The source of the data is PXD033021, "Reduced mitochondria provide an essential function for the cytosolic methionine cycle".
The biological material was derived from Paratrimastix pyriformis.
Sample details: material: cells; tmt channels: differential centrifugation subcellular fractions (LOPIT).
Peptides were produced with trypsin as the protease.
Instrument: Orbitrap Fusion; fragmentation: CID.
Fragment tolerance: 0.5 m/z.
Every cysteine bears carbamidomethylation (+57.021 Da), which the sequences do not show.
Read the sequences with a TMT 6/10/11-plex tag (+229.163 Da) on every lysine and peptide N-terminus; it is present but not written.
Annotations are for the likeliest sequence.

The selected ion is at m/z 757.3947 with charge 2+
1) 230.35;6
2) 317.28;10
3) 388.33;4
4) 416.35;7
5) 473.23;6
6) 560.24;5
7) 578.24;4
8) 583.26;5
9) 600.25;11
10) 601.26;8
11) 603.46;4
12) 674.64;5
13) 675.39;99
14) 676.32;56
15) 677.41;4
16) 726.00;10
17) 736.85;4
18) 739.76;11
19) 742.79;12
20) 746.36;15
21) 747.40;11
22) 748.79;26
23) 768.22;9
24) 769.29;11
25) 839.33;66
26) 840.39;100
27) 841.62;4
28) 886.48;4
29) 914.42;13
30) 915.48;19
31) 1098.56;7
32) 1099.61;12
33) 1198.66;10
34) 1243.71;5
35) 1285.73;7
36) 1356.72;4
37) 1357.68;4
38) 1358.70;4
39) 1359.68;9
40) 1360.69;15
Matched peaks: 317.28 (b1); 388.33 (a2); 416.35 (b2); 473.23 (b3); 560.24 (b4); 583.26 (y6-NH3); 600.25 (y6); 675.39 (b5); 676.32 (b5 iso1); 746.36 (b6); 768.22 (y8); 839.33 (y9); 886.48 (a8); 914.42 (b8); 1098.56 (y12)
Best hit: SVGSDAPAPGSSPR
Certainty: 99%
Not ruled out: -
Modifications: only the fixed ones
Theoretical neutral mass: 1512.7735 Da
Error: +0.9 ppm
Backbone bonds with an ion: 7 of 13
Protein: RRM domain-containing protein (PAPYR_5114, A0ABQ8UIK3)
Position in protein: 132-145
Species: Paratrimastix pyriformis
Stretches of unproven order: P7-A8, P9-R14